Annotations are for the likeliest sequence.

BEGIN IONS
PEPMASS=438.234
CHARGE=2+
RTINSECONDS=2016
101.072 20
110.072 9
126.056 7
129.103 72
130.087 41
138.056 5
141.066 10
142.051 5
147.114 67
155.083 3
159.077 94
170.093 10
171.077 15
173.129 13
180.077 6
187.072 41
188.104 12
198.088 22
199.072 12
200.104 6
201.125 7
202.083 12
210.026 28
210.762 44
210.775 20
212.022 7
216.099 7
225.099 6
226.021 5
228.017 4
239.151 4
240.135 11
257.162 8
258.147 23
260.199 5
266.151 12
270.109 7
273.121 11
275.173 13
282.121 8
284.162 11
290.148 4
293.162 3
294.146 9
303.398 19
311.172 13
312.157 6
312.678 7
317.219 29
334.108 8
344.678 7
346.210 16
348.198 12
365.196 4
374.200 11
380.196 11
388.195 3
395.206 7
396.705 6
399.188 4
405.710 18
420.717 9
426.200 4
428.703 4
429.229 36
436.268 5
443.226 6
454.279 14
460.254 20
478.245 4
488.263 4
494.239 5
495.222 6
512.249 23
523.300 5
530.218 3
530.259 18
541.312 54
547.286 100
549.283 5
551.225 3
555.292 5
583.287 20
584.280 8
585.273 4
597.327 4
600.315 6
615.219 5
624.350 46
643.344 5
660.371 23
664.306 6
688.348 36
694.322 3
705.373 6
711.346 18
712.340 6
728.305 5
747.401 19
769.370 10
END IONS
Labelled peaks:
a1+	101.072
y1-H2O+	129.103
y1-NH3+	130.087
y1+	147.114
a2+	188.104
b2-H2O+	198.088
b2-NH3+	199.072
b2+	216.099
y2-H2O+	257.162
y2-NH3+	258.147
int SNA	273.121
y2+	275.173
b3-H2O+	311.172
b3-NH3+	312.157
y3+	346.210
y7-H2O++	365.196
b4-NH3+	399.188
precursor-H2O++	429.229
y4-NH3+	443.226
y4+	460.254
b5-H2O+	512.249
b5+	530.259
y5+	547.286
b6-H2O+	583.287
y6-NH3+	643.344
y6+	660.371
b7-H2O+	711.346
y7+	747.401
Candidates, best first: {"QSISNAQK": "99%"}
Calculated monoisotopic mass: 874.4508 Da
Source protein: Very long-chain-fatty-acid--CoA ligase bubblegum (bgm, Q9V3S9)
Neutral mass: 874.453 Da
Residues the ladder does not order: none
Likely also present: DAM(+15.99)SHGLK (2+), giving b2+ 187.072, y2+ 260.199, y3+ 317.219, b3+ 334.108, y4+ 454.279, y5+ 541.312, b6+ 615.219, y6+ 688.348, b7+ 728.305

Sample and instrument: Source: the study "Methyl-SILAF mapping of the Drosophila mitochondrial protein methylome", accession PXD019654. Sample from Drosophila melanogaster. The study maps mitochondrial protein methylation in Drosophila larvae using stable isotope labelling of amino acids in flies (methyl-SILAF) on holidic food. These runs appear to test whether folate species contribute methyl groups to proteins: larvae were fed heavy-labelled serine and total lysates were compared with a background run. For digestion, trypsin was used. Fragmented by HCD.